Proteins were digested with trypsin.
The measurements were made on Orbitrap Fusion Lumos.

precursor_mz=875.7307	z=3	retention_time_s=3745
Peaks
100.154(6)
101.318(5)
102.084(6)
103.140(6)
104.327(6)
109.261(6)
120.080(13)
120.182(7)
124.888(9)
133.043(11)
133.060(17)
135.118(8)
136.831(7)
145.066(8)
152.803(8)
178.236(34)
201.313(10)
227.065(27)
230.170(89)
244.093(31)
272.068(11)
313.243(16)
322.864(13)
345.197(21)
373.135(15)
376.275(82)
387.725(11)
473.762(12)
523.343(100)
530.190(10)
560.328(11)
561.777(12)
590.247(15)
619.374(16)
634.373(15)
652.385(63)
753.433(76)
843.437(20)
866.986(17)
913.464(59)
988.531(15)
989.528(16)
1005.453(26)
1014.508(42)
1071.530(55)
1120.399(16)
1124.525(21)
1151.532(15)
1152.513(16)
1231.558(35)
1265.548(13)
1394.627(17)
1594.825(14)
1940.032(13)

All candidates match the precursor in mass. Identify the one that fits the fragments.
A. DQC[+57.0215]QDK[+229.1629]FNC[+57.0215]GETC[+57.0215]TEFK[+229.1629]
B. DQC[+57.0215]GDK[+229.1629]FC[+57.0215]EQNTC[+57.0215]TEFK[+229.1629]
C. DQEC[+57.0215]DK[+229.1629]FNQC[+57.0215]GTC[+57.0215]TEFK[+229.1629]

Answer: C
Match counts for b and y ions: 8 for A, 7 for B and 13 for C.

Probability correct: 0.99
Fragment ions: 376.28 [y1], 523.34 [y2], 652.39 [y3], 753.43 [y4], 913.46 [y5], 1014.51 [y6], 1071.53 [y7], 1231.56 [y8], 244.09 [b2], 373.14 [b3], 1005.45 [b6], 1152.51 [b7], 1394.63 [b9], 634.37 [y3-18], 227.07 [b2-17], 1124.53 [a7], 619.37 [int K[+229.1629]FN], 120.08 [F immonium], 133.04 [C(cam) immonium], 230.17 [cleaved tag]